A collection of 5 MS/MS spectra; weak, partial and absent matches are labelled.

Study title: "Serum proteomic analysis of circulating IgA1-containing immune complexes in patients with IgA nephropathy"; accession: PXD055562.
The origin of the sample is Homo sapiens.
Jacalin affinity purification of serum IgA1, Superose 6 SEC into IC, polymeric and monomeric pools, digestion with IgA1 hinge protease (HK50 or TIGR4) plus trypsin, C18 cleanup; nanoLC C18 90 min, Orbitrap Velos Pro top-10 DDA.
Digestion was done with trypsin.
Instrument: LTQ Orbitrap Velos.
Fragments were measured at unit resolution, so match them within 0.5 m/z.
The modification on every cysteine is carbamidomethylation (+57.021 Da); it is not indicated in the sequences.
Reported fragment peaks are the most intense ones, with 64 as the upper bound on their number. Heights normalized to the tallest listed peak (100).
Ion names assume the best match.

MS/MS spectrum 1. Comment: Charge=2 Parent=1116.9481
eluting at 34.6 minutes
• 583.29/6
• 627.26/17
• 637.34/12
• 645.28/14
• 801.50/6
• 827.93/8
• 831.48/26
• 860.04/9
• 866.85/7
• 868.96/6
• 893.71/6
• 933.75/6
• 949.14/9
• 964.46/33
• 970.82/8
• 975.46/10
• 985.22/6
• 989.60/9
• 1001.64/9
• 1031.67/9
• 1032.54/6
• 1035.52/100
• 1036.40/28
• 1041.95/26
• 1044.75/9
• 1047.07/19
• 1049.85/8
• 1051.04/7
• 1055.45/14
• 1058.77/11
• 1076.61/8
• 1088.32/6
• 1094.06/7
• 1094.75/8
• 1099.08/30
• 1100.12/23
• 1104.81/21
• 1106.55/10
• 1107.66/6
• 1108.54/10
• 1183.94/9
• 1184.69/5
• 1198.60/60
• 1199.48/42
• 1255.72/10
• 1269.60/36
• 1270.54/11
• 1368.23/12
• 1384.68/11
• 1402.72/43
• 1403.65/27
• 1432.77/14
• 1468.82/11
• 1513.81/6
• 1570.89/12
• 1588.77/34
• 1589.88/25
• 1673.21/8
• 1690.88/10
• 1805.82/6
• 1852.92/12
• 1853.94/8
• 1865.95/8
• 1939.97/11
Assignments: 645.28 -> y5, 831.48 -> y7, 1035.52 -> y9, 1198.60 -> y10, 1269.60 -> y11, 1432.77 -> y12, 801.50 -> b7, 964.46 -> b8, 1255.72 -> b11, 1402.72 -> b12, 1588.77 -> b14, 1852.92 -> b16, 1939.97 -> b17, 627.26 -> y5-18, 1805.82 -> y15-17, 637.34 -> b6-17, 1384.68 -> b12-18, 1036.40 -> y9 isotope, 1199.48 -> y10 isotope, 1270.54 -> y11 isotope, 1403.65 -> b12 isotope, 1589.88 -> b14 isotope, 1853.94 -> b16 isotope
Suggested sequence: HSGEENFYAYGFSVTYSCD, confident
PTMs: only the fixed ones
Backbone bonds with an ion: 9 of 18
Neutral mass: 2231.882 Da
Order not fixed by the main ion series: H1-F7, S13-V14, T15-Y16, C18-D19

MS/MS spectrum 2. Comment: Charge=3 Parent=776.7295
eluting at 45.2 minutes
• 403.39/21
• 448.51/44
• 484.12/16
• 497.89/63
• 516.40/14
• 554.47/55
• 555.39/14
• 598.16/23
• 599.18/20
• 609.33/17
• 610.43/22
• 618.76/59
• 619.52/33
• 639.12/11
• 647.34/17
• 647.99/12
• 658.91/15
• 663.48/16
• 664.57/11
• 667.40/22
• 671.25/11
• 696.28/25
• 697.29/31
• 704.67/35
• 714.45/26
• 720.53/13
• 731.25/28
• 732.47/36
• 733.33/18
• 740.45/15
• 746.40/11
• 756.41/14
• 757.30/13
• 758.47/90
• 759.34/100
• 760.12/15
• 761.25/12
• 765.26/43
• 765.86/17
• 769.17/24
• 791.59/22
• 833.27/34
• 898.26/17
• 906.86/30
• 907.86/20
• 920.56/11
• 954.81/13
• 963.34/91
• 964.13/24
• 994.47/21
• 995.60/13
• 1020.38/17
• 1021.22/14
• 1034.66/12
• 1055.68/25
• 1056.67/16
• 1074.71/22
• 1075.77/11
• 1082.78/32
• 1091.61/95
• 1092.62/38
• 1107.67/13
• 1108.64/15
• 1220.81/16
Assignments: no ion series assigned
Suggested sequence: none found
Neutral mass: 2327.167 Da

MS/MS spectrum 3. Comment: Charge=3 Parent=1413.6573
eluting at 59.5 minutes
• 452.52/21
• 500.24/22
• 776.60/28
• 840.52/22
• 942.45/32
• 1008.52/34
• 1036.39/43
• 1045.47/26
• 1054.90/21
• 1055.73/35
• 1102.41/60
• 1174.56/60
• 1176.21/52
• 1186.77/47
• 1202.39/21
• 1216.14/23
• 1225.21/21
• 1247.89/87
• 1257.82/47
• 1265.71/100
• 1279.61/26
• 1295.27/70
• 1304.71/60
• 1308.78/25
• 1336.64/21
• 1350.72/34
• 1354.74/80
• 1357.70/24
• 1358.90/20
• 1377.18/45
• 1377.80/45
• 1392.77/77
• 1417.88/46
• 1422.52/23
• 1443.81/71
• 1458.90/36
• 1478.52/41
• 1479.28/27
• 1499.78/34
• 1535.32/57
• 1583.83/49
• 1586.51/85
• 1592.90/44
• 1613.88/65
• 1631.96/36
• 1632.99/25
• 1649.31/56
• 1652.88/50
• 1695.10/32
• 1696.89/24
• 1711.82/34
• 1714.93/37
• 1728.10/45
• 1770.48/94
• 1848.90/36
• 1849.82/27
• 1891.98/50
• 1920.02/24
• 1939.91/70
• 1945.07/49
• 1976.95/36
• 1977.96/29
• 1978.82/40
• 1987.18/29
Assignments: 1357.70 -> y11, 1458.90 -> y12, 1848.90 -> y15, 1976.95 -> y16, 1045.47 -> y17^2, 1174.56 -> y19^2, 1247.89 -> y20^2, 1304.71 -> y21^2, 1478.52 -> y24^2, 1535.32 -> y25^2, 1592.90 -> y26^2, 1649.31 -> y27^2, 1770.48 -> y29^2, 942.45 -> b9, 1055.73 -> b10, 1354.74 -> b13, 1631.96 -> b15, 1891.98 -> b17, 1920.02 -> b33^2, 1696.89 -> y28-18^2, 1336.64 -> b13-18, 1358.90 -> y11 isotope, 1632.99 -> b15 isotope, 1849.82 -> y15 isotope, 1977.96 -> y16 isotope
Suggested sequence: TNPTGTQELLDIANYLM[+15.9949]EQ[+0.9840]IQDDCTGDEDYTYLILR, possible / TNPTGTQELLDIANYLM[+15.9949]EQIQDDCTGDEDYTYLILR picked at isotope +1, unlikely / TNPTGTQELLDIANYLM[+15.9949]EQIQ[+0.9840]DDCTGDEDYTYLILR, unlikely
Neutral mass: 4237.950 Da

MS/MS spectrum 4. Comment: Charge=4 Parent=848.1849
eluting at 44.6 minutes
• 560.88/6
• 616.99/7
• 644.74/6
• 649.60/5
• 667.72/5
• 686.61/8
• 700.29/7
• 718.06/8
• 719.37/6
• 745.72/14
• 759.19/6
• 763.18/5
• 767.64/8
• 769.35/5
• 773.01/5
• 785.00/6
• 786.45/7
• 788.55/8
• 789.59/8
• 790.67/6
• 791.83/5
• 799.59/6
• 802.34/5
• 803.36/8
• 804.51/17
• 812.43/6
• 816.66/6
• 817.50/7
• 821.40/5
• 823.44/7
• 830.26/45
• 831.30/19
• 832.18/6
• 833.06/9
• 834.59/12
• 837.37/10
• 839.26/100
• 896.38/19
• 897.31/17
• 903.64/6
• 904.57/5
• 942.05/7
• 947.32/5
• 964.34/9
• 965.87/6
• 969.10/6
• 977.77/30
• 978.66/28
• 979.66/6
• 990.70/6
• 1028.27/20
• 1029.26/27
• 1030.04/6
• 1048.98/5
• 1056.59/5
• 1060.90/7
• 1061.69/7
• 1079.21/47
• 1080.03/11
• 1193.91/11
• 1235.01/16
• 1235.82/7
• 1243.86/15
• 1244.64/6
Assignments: 839.26 -> y15^2, 896.38 -> y16^2, 977.77 -> y17^2, 1028.27 -> y18^2, 1079.21 -> y19^2, 1243.86 -> y22^2, 804.51 -> b7, 903.64 -> b8, 1193.91 -> b21^2
Suggested sequence: STKLTCLVTDLTTYDSVTISWTREENGAVK picked at isotope +1, probable
PTMs: only the fixed ones
Backbone bonds with an ion: 8 of 29
Neutral mass: 3388.710 Da (M+1 peak)
Order not fixed by the main ion series: S1-L7, T9-L11, S16-W21, T22-K30

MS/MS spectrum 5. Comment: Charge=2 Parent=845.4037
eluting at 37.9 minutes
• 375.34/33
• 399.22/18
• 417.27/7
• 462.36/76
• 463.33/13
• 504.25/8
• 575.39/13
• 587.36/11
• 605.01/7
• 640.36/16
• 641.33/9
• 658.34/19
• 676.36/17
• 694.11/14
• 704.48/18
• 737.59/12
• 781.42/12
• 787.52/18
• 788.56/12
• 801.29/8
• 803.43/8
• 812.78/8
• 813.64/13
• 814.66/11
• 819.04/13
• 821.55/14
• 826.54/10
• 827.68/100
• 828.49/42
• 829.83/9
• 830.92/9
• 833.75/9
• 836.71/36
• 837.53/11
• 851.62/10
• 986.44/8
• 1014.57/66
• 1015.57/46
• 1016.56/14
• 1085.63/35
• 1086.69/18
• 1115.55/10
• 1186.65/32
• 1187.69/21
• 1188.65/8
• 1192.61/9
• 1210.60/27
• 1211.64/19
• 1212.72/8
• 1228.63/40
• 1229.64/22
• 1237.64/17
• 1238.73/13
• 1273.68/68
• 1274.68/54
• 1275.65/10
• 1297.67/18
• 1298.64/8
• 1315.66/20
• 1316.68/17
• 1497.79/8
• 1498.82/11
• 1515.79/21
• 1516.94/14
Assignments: 375.34 -> y3, 462.36 -> y4, 575.39 -> y5, 704.48 -> y6, 851.62 -> y7, 1014.57 -> y8, 1085.63 -> y9, 1186.65 -> y10, 1273.68 -> y11, 694.11 -> y12^2, 737.59 -> y13^2, 417.27 -> b4, 504.25 -> b5, 676.36 -> b7, 986.44 -> b9, 1115.55 -> b10, 1228.63 -> b11, 1315.66 -> b12, 1515.79 -> b14, 399.22 -> b4-18, 587.36 -> b6-18, 658.34 -> b7-18, 821.55 -> b8-18, 1210.60 -> b11-18, 1297.67 -> b12-18, 1497.79 -> b14-18, 1498.82 -> b14-17, 836.71 -> p-18^2, 463.33 -> y4 isotope, 1015.57 -> y8 isotope, 1086.69 -> y9 isotope, 1187.69 -> y10 isotope, 1229.64 -> b11 isotope, 1274.68 -> y11 isotope, 1316.68 -> b12 isotope, 1516.94 -> b14 isotope
Suggested sequence: N[+0.9840]TSISTAYM[+15.9949]ELSSLR, confident
PTMs: deamidation on N1 and oxidation on M9
Backbone bonds with an ion: 12 of 14
Neutral mass: 1688.793 Da
Order not fixed by the main ion series: N1-T2, S13-L14